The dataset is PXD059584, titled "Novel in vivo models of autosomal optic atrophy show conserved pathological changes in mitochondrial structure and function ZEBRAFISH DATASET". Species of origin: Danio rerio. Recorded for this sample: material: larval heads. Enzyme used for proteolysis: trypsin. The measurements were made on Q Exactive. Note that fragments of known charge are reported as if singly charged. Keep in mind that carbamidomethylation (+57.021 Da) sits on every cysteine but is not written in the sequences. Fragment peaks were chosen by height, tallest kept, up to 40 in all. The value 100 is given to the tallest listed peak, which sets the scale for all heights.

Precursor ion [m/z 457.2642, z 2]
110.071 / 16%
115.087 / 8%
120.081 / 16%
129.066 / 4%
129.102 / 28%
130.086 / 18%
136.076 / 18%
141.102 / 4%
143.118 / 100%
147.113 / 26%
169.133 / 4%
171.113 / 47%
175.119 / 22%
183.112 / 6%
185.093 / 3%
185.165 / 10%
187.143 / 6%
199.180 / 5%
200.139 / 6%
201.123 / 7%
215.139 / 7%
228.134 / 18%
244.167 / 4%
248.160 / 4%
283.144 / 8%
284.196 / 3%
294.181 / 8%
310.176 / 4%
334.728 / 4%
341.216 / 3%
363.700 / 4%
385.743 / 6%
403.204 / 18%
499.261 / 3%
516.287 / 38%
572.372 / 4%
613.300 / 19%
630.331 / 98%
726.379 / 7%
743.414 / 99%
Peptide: AVINLNNR
P(correct): 0.99
Modifications: none
Chemical formula: C38H68N14O12
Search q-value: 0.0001
Protein match: Splicing factor U2AF 35 kDa subunit (u2af1, Q8JHJ3)
Protein positions: 125-132
Precursor neutral mass: 912.514 Da
Interpreted peaks: 143.118 (a2), 171.113 (b2), 175.119 (y1), 200.139 (int IN-CO), 228.134 (int IN), 284.196 (b3), 341.216 (int INL), 363.700 (y6-NH3^2), 403.204 (y3), 499.261 (y4-NH3), 516.287 (y4), 613.300 (y5-NH3), 630.331 (y5), 743.414 (y6)